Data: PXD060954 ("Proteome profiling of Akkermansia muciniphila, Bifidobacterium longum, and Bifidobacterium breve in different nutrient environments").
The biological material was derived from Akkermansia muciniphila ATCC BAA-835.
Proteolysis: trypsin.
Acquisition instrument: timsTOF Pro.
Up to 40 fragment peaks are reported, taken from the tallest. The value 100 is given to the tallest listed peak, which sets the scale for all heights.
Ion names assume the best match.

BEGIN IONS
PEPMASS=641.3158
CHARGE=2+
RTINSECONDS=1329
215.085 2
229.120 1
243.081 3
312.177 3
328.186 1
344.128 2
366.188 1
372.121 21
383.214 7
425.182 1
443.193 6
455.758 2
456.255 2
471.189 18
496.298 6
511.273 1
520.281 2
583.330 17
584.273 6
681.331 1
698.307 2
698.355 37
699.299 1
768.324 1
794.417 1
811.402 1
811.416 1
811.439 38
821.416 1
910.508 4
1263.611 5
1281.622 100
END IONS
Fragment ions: 215.085 [a2], 243.081 [b2], 312.177 [y2], 328.186 [internal-VEV], 344.128 [a3], 366.188 [y3-NH3], 372.121 [b3], 383.214 [y3], 443.193 [a4], 455.758 [y8^2], 456.255 [y8^2 isotope], 471.189 [b4], 496.298 [y4], 511.273 [y9-H2O^2], 520.281 [y9^2], 583.330 [y5], 584.273 [b5], 681.331 [y6-NH3], 698.355 [y6], 699.299 [b6], 768.324 [b7-H2O], 794.417 [y7-NH3], 811.439 [y7], 910.508 [y8], 1281.622 [prec]
Ranked matches: {"C[Pyro-carbamidomethyl]VEVLDSIAHR": 0.75}
Observed mass: 1280.617 Da